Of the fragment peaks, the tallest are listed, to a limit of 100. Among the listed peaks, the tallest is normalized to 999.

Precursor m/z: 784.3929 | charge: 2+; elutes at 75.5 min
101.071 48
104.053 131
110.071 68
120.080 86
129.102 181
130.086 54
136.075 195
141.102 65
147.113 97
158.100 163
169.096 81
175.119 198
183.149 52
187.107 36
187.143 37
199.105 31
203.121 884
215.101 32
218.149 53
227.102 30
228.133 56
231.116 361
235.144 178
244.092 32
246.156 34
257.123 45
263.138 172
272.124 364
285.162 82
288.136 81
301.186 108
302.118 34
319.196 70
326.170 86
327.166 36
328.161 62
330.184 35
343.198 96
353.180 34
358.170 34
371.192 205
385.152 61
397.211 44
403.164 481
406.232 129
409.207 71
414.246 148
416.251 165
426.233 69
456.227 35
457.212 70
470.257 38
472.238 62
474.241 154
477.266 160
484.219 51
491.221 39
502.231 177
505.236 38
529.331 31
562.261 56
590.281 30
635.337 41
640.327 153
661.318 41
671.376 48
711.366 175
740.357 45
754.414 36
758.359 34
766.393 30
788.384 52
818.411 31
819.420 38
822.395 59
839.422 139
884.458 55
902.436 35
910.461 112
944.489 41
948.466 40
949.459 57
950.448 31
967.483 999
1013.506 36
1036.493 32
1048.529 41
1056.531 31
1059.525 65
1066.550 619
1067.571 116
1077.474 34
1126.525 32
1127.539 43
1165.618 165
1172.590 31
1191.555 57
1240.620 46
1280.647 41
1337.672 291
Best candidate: MVGDVVGAQAYASTAK
Certainty: very strong
Elemental formula: C67H110N18O23S
Theoretical neutral mass: 1566.7712 Da
Error: +0.0 ppm
Intensity explained: 64%
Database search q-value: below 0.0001
Source protein: Interferon-induced transmembrane protein 2 (Ifitm2, Q99J93)
Neutral mass: 1566.771 Da
Residues the ladder does not order: M1-V2
Fragment annotation: 101.071 is Imm-Q; 104.053 is Imm-M; 129.102 is y1-H2O; 130.086 is y1-NH3; 136.075 is Imm-Y; 147.113 is y1; 187.107 is internal-DV-CO; 203.121 is a2; 215.101 is internal-DV; 218.149 is y2; 228.133 is internal-VGA; 231.116 is b2; 257.123 is internal-GAQ; 272.124 is internal-VGD; 288.136 is b3; 301.186 is y3-H2O; 319.196 is y3; 328.161 is internal-GAQA; 371.192 is internal-VGDV; 385.152 is b4-H2O; 403.164 is b4; 406.232 is y4; 477.266 is y5; 484.219 is b5-H2O; 502.231 is b5; 640.327 is y6; 711.366 is y7; 822.395 is y8-NH3; 839.422 is y8; 910.461 is y9; 950.448 is y10-NH3; 967.483 is y10; 1066.550 is y11; 1165.618 is y12; 1280.647 is y13; 1337.672 is y14

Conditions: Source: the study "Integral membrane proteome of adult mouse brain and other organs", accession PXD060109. Derived from Mus musculus. Protease: trypsin.